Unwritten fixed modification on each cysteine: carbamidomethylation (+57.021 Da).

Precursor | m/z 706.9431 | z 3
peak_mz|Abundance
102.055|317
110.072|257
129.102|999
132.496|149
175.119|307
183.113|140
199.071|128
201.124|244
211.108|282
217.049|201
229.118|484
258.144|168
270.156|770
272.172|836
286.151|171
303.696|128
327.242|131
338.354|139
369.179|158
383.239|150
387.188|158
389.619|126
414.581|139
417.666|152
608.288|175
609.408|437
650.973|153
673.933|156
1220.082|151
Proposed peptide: unknown
Measured neutral mass: 2117.807 Da

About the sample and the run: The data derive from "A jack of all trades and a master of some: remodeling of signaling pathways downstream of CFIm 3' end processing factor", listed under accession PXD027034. Biological source: Homo sapiens. Sample conditions: material: cultured cells (cell line). Source instrument: Q Exactive HF.